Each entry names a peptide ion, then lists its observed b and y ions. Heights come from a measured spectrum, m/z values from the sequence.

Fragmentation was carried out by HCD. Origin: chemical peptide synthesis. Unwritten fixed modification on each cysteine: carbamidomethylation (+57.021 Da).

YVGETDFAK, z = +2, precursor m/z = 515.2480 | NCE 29
  147.113=3 y(1)
  218.150=5 y(2)
  263.139=18 b(2)
  320.160=2 b(3)
  365.218=8 y(3)
  480.245=3 y(4)
  581.293=9 y(5)
  710.336=3 y(6)
  767.357=100 y(7)
  866.425=11 y(8)

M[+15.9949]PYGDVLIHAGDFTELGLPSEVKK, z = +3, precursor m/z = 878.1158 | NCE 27
  147.113=3 y(1)
  245.095=15 b(2)
  275.208=8 y(2)
  374.276=4 y(3)
  408.159=10 b(3)
  465.180=9 b(4)
  521.755=8 b(9)(2+)
  557.273=5 b(10)(2+)
  580.207=10 b(5)
  600.845=1 y(11)(2+)
  643.298=5 b(12)(2+)
  687.404=29 y(6)
  716.832=3 b(13)(2+)
  731.893=8 y(13)(2+)
  767.356=3 b(14)(2+)
  792.360=3 b(7)
  795.922=27 y(15)(2+)
  800.488=5 y(7)
  831.877=9 b(15)(2+)
  857.509=15 y(8)
  864.452=46 y(16)(2+)
  888.419=6 b(16)(2+)
  905.444=5 b(8)
  916.930=8 b(17)(2+)
  920.994=19 y(17)(2+)
  970.593=10 y(9)
  973.472=3 b(18)(2+)
  977.536=8 y(18)(2+)
  1027.070=100 y(19)(2+)
  1042.503=1 b(9)
  1065.514=8 b(20)(2+)
  1084.583=47 y(20)(2+)
  1099.636=12 y(10)
  1113.094=15 y(21)(2+)
  1194.626=26 y(22)(2+)
  1200.683=12 y(11)
  1243.152=6 y(23)(2+)
  1347.752=14 y(12)
  1519.800=6 y(14)
  1590.837=4 y(15)

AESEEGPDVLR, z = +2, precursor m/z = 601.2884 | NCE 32
  175.119=11 y(1)
  201.087=40 b(2)
  288.119=9 b(3)
  288.203=11 y(2)
  387.271=14 y(3)
  599.351=29 y(5)
  656.373=100 y(6)
  785.415=64 y(7)
  914.458=21 y(8)
  1001.490=82 y(9)

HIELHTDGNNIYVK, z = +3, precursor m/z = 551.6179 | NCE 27
  147.113=31 y(1)
  246.181=21 y(2)
  251.150=19 b(2)
  315.672=41 b(5)(2+)
  366.195=24 b(6)(2+)
  380.193=10 b(3)
  409.245=13 y(3)
  423.709=24 b(7)(2+)
  452.220=4 b(8)(2+)
  493.277=19 b(4)
  509.241=7 b(9)(2+)
  512.259=7 y(9)(2+)
  522.329=2 y(4)
  566.263=100 b(10)(2+)
  580.788=10 y(10)(2+)
  622.805=78 b(11)(2+)
  630.336=11 b(5)
  636.372=2 y(5)
  637.330=14 y(11)(2+)
  701.852=20 y(12)(2+)
  704.336=26 b(12)(2+)
  731.383=2 b(6)
  750.414=3 y(6)
  753.870=6 b(13)(2+)
  758.394=27 y(13)(2+)
  807.436=18 y(7)
  846.410=1 b(7)
  922.463=21 y(8)
  1023.511=23 y(9)
  1131.518=2 b(10)
  1244.602=2 b(11)

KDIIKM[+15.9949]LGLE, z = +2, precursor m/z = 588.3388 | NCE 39
  148.060=100 y(1)
  244.129=37 b(2)
  261.145=32 y(2)
  357.213=34 b(3)
  458.270=3 b(8)(2+)
  470.297=24 b(4)
  578.285=3 y(5)
  598.392=14 b(5)
  706.380=17 y(6)
  745.428=3 b(6)
  819.464=10 y(7)
  915.533=8 b(8)
  932.549=7 y(8)
  1028.617=3 b(9)

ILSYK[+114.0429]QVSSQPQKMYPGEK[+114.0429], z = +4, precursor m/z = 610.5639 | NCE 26
  227.175=56 b(2)
  261.156=49 y(1)
  272.640=9 y(4)(2+)
  314.207=8 b(3)
  354.172=5 y(5)(2+)
  390.198=7 y(2)
  447.220=9 y(3)
  473.771=4 b(7)(2+)
  483.739=3 y(7)(2+)
  517.287=4 b(8)(2+)
  544.273=100 y(4)
  596.295=75 y(9)(2+)
  654.995=17 y(15)(3+)
  703.840=12 y(11)(2+)
  707.336=13 y(5)
  709.349=10 y(16)(3+)
  738.360=99 y(17)(3+)
  747.356=39 y(12)(2+)
  776.055=37 y(18)(3+)
  796.891=18 y(13)(2+)
  847.467=12 b(6)
  860.920=12 y(14)(2+)
  948.488=9 b(15)(2+)
  966.471=7 y(7)
  981.989=12 y(15)(2+)
  1191.583=26 y(9)